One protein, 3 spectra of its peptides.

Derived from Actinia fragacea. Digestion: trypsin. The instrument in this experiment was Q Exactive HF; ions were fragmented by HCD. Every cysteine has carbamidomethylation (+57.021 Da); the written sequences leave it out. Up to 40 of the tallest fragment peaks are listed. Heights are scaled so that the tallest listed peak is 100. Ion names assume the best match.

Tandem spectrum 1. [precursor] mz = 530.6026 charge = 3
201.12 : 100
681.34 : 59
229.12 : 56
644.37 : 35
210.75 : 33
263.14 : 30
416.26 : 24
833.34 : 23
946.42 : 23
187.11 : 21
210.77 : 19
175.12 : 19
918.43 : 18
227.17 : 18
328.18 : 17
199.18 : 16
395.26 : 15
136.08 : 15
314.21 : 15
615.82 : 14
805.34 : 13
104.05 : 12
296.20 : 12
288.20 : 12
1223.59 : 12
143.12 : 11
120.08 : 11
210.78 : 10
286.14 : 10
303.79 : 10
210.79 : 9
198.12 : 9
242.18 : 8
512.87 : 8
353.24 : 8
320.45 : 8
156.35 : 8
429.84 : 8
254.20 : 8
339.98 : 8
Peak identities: 175.12 is y1 +R; 288.20 is y2 +L; 416.26 is y3 +Q; 644.37 is y5 +ID; 615.82 is y10++; 681.34 is y11++ +M; 229.12 is b2 +DL; 833.34 is b7; 946.42 is b8 +I; 201.12 is a2; 805.34 is a7; 918.43 is a8; 199.18 is int II-CO; 227.17 is int II; 296.20 is int SII-H2O; 314.21 is int SII; 104.05 is Imm-M
Proposed peptide: DLMDRDSIIDQLR
Conf.: 99%

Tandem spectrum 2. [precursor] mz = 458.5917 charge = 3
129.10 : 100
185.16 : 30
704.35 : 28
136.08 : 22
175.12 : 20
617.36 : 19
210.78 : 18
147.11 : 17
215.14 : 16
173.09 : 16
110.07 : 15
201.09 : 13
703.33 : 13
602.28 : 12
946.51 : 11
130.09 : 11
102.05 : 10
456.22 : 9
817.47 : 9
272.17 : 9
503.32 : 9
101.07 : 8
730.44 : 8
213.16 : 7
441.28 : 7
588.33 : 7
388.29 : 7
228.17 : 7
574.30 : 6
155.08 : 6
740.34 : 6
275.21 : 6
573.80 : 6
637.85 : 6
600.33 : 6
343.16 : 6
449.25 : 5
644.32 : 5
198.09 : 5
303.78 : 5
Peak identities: 147.11 is y1 +K; 275.21 is y2 +K; 388.29 is y3 +L; 503.32 is y4 +D; 617.36 is y5 +N; 730.44 is y6 +L; 817.47 is y7 +S; 946.51 is y8 +E; 573.80 is y10++ +AE; 637.85 is y11++ +K; 228.17 is b2 +VK; 644.32 is b6; 129.10 is y1-H2O; 130.09 is y1-NH3; 600.33 is y5-NH3; 343.16 is int LND; 102.05 is Imm-E; 574.30 is y10++ iso1
Proposed peptide: VKAEESLNDLKK
Conf.: 99%

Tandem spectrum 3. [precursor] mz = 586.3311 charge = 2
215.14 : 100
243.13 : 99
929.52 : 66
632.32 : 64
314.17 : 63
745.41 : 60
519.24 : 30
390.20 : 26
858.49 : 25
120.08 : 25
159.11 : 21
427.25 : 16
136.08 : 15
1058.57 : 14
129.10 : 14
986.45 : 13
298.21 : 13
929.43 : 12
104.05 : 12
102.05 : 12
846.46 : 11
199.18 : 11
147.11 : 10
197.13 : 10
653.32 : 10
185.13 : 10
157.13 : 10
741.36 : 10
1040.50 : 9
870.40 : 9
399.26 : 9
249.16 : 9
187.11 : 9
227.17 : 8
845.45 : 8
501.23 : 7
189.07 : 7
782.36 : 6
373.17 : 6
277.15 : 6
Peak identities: 147.11 is y1 +K; 390.20 is y3 +NE; 519.24 is y4 +E; 632.32 is y5 +L; 745.41 is y6 +I; 858.49 is y7 +L; 929.52 is y8 +A; 1058.57 is y9 +E; 243.13 is b2 +LE; 314.17 is b3 +A; 427.25 is b4 +L; 129.10 is y1-H2O; 373.17 is y3-NH3; 501.23 is y4-H2O; 215.14 is a2; 399.26 is a4; 157.13 is int AL-CO; 185.13 is int AL; 199.18 is int LI-CO; 227.17 is int LI; 298.21 is int ALI; 102.05 is Imm-E
Proposed peptide: LEALILENEK
Conf.: 99%

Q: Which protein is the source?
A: Major antigen-like (LOC116302483, A0A6P8IMP2, Actinia tenebrosa).